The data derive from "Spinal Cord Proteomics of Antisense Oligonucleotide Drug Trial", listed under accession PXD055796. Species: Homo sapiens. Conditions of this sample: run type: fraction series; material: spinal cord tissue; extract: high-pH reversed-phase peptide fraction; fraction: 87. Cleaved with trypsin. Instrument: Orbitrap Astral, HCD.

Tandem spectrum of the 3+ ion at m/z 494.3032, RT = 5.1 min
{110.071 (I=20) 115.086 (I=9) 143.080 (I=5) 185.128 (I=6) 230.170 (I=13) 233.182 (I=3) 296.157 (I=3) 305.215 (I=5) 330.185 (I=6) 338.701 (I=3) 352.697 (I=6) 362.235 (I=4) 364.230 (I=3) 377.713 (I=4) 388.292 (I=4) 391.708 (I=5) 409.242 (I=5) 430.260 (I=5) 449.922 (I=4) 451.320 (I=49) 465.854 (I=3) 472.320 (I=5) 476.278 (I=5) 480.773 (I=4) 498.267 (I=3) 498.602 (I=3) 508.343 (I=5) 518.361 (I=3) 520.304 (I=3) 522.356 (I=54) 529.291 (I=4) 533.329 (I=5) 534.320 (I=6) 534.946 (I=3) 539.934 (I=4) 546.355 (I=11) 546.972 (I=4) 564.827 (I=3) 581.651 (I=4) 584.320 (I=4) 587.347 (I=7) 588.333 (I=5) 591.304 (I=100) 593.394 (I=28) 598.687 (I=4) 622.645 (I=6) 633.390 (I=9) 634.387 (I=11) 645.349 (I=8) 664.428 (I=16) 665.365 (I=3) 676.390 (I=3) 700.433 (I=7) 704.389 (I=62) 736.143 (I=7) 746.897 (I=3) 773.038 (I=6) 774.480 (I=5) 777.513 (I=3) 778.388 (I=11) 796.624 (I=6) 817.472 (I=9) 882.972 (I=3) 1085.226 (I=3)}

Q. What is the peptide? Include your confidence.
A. (tmtpro)-GNDIIAAAK(tmtpro)
Confidence: 0.99

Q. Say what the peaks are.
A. int. AA-CO = 115.086; int. AA = 143.080; int. IA = 185.128; whole tag = 305.215; b1 = 362.235; y1 = 451.320; b2 = 476.278; y2 = 522.356; b3 = 591.304; y3 = 593.394; y4 = 664.428; a4 = 676.390; b4 = 704.389; y5 = 777.513; b5 = 817.472